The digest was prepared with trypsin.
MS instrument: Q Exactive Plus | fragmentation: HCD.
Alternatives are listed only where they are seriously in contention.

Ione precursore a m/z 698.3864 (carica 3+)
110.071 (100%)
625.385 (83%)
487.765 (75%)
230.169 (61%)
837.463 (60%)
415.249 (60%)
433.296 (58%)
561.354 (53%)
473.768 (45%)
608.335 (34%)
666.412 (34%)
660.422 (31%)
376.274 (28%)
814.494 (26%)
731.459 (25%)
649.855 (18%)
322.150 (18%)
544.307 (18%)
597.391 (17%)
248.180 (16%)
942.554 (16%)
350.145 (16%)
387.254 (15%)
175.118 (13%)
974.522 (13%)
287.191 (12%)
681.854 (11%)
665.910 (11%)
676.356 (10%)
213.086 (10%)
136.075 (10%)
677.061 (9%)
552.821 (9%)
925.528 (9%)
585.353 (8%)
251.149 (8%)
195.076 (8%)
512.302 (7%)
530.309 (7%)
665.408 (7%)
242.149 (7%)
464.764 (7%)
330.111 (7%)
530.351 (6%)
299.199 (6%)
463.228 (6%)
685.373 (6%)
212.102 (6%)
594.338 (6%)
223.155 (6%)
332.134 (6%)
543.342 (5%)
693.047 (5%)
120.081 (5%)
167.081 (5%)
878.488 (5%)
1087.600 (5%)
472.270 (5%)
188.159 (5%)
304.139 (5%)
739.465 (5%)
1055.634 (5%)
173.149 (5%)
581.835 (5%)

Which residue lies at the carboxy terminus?
The residue is lysine (K).

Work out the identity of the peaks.
376.274: y1, 433.296: y2, 561.354: y3, 660.422: y4, 731.459: y5, 878.488: y6, 287.191: b1, 415.249: b2, 512.302: b3, 625.385: b4, 837.463: b6, 974.522: b7, 487.765: b7++, 1087.600: b8, 544.307: b8++, 608.335: b9++, 681.854: b10++, 543.342: y3-H2O, 814.494: y6-CH4SO, 942.554: y7-CH4SO, 1055.634: y8-CH4SO, 387.254: a2, 597.391: a4, 213.086: int. PD, 223.155: int. HL-CO, 242.149: int. LQ, 251.149: int. HL, 350.145: int. PDH, 463.228: int. LPDH, 110.071: H immonium, 230.169: whole tag

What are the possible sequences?
(+229.16)-GQPLPDHLQM(+15.99)AVQGK(+229.16)
Confidence in the match: high